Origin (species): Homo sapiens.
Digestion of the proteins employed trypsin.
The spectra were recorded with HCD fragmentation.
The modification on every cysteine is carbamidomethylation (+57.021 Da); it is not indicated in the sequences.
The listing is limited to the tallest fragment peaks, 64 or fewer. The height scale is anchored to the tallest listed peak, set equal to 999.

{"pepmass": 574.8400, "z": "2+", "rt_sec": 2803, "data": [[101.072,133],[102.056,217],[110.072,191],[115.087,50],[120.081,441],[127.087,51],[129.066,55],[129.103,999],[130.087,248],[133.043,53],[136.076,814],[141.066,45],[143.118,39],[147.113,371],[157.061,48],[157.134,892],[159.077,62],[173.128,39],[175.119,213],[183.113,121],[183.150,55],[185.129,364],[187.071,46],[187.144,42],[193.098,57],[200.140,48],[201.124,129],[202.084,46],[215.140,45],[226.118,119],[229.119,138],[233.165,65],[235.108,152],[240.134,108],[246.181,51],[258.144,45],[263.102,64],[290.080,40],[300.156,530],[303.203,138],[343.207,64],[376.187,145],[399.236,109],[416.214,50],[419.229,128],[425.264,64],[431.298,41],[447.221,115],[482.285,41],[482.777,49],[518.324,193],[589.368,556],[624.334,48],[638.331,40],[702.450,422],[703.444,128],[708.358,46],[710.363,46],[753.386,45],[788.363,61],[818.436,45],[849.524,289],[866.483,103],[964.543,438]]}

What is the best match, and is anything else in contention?
1. ALDFIASKGVK (0.99)

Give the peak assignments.
120.081 is F immonium, 129.103 is y1-H2O, 130.087 is y1-NH3, 141.066 is int(AS-H2O), 147.113 is y1, 157.134 is a2, 159.077 is int(AS), 185.129 is b2, 201.124 is int(LD-CO), 229.119 is int(LD), 235.108 is int(DF-CO), 246.181 is y2, 263.102 is int(DF), 300.156 is b3, 303.203 is y3, 376.187 is int(LDF), 419.229 is a4, 425.264 is y8²⁺, 431.298 is y4, 447.221 is b4, 482.777 is y9²⁺, 589.368 is y6, 702.450 is y7, 849.524 is y8, 964.543 is y9

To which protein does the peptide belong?
Alpha-actinin-1 (ACTN1, P12814), residues 96 to 106 (other genes whose proteins hold it: 2).

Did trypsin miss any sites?
Missed cleavage count: 1; located after K8.